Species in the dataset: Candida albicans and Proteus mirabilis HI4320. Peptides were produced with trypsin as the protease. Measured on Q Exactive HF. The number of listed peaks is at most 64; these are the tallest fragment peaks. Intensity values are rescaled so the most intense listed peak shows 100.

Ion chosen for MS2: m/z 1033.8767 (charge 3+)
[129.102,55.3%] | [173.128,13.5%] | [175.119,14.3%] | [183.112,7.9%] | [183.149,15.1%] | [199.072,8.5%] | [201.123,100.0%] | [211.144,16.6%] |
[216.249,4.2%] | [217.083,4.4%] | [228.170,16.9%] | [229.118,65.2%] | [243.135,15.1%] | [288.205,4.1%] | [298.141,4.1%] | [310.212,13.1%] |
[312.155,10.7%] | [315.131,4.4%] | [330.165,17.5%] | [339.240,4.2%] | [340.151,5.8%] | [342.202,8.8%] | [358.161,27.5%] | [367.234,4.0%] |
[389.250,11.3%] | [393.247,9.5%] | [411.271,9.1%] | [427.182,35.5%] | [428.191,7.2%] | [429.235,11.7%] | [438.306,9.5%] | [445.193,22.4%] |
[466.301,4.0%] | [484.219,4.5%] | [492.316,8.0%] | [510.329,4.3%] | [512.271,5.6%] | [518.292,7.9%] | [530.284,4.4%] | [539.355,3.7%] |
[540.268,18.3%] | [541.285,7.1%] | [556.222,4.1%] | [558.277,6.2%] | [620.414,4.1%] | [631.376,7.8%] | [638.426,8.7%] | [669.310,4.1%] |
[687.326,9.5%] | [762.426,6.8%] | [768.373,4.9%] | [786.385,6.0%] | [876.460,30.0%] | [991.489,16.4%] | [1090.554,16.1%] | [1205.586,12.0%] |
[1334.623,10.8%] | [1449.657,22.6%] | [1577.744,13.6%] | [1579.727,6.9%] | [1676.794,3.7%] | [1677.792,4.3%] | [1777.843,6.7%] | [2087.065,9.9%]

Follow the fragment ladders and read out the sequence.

Given a precursor m/z of 1033.8767 and a charge of 3+, the neutral mass equals 3098.608 Da.

The y ladder begins at 19.018 (water plus a proton) and is read from the C-terminus:
y1 175.119: +156.101 = R
y2 288.205: +113.086 = L/I
y3 389.250: +101.045 = T
y4 518.292: +129.042 = E
y5 631.376: +113.084 = L/I
y6 762.426: +131.050 = M
y7 876.460: +114.034 = N
y8 991.489: +115.029 = D
y9 1090.554: +99.065 = V
y10 1205.586: +115.032 = D
y11 1334.623: +129.037 = E
y12 1449.657: +115.034 = D
y13 1577.744: +128.087 = K
y14 1676.794: +99.050 = V
y15 1777.843: +101.049 = T
y? 2087.065: +309.222 = a gap, left open
The last y ion falls 1012.55 short of MH+, which corresponds to a gap, left open

b series, read from the N-terminus, beginning at a proton (1.007):
b2 229.118: +228.111 = a gap, perhaps D + L/I, or E + V, or M + P
b3 358.161: +129.043 = E
b4 445.193: +87.032 = S
b5 558.277: +113.084 = L/I
b6 687.326: +129.049 = E
b7 786.385: +99.059 = V

Between the cleavages of b 786.385 and y 2087.065, by the precursor mass: 227.17 = a gap, perhaps K + V

So far the sequence reads <228.111>ESLEV<227.17><309.222>TVKDEDVDNMLETLR, with masses in place of the unread parts. L stands for leucine or isoleucine, which have the same mass.

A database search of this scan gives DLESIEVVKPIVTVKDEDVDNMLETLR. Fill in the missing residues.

228.111 Da is DL, whose residues add up to 228.111.
227.17 Da is VK, whose residues add up to 227.163.
309.222 Da is PIV, whose residues add up to 309.205.
Total: 3098.606 Da calculated, 3098.608 Da from the precursor.

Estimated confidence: confident
Peak labels:
175.119	y1
183.149	internal-PI-CO
199.072	internal-ES-H2O
201.123	a2
211.144	internal-PI
217.083	internal-ES
228.170	internal-VK
229.118	b2
243.135	internal-LE
288.205	y2
310.212	internal-PIV
330.165	a3
339.240	internal-KPI
340.151	b3-H2O
342.202	internal-IEV
358.161	b3
389.250	y3
427.182	b4-H2O
429.235	internal-SIEV
438.306	internal-VKPI
445.193	b4
510.329	internal-PIVTV
518.292	y4
530.284	a5
540.268	b5-H2O
558.277	b5
631.376	y5
638.426	internal-PIVTVK
669.310	b6-H2O
687.326	b6
762.426	y6
768.373	b7-H2O
786.385	b7
876.460	y7
991.489	y8
1090.554	y9
1205.586	y10
1334.623	y11
1449.657	y12
1577.744	y13
1676.794	y14
1677.792	y14 iso1
1777.843	y15
2087.065	y18